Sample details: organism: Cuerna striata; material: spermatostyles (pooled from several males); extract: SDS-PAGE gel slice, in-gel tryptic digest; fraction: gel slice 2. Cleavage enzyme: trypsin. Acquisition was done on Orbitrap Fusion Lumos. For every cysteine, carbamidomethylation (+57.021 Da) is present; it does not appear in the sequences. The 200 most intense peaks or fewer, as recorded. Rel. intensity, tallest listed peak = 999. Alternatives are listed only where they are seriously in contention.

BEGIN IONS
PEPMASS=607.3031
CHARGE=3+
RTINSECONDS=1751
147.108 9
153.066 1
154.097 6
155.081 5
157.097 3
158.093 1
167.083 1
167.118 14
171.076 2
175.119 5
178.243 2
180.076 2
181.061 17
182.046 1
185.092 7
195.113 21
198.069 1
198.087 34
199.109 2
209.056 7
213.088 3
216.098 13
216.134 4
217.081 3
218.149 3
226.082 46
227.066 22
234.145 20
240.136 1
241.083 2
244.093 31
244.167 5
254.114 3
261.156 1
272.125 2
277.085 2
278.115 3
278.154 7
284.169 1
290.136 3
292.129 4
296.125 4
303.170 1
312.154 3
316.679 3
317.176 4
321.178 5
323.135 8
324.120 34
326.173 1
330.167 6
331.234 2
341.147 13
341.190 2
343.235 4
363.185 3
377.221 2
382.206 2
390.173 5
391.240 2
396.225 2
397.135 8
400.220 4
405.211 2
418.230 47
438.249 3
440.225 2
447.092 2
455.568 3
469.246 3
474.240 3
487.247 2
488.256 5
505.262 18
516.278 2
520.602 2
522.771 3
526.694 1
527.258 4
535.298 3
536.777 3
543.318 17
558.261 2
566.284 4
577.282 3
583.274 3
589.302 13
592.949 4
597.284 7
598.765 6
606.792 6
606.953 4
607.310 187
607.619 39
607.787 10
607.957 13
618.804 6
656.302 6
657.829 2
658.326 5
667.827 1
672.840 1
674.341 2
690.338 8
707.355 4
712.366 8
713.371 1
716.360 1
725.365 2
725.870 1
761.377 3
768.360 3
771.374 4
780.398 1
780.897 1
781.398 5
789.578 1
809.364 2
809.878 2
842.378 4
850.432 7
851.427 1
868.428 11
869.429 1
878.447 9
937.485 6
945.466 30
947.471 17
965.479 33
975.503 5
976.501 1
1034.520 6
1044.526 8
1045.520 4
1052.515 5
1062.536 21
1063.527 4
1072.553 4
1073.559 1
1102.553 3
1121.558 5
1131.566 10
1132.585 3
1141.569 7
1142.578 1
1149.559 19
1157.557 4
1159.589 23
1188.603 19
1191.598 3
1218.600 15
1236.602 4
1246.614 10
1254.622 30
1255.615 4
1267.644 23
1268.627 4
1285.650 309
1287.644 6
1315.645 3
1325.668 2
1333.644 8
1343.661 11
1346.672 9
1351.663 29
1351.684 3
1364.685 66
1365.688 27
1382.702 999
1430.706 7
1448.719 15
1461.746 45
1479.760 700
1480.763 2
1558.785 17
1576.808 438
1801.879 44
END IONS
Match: QDPPPPSRPSAGQSPSSK - very high, 99%
Calculated mass: 1818.8860 Da | Precursor error: +0.8 ppm | Intensity explained: 75% | Bonds covered: 12 of 17 | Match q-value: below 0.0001 | Source protein: Peptidase M41 FtsH extracellular domain-containing protein (g.2611, A0A1B6FCD8) | Location: 91-108 | Observed mass: 1818.887 Da | Residues the ladder does not order: Q1-D2, S7-R8, P9-S10, G12-Q13, S17-K18
Ion assignments: 157.097 int(PS-CO), 167.083 int(PS-H2O), 167.118 int(PP-CO), 185.092 int(PS), 195.113 int(PP), 213.088 int(DP), 216.098 a2, 216.134 y2-H2O, 226.082 b2-H2O, 227.066 b2-NH3, 234.145 y2, 244.093 b2, 254.114 int(SPS-H2O), 272.125 int(SPS), 303.170 y3-H2O, 321.178 y3, 323.135 b3-H2O, 324.120 b3-NH3, 341.147 b3, 400.220 y4-H2O, 418.230 y4, 438.249 int(PPSR), 487.247 y5-H2O, 505.262 y5, 535.298 int(PPPSR), 658.326 b13++, 690.338 y7, 761.377 y8, 780.398 y16-NH3++, 780.897 y16-NH3++ isotope, 945.466 y10, 1188.603 y12, 1267.644 y13-H2O, 1268.627 y13-NH3, 1285.650 y13, 1287.644 a13, 1315.645 b13, 1364.685 y14-H2O, 1365.688 y14-H2O isotope, 1382.702 y14, 1461.746 y15-H2O, 1479.760 y15, 1480.763 y15 isotope, 1576.808 y16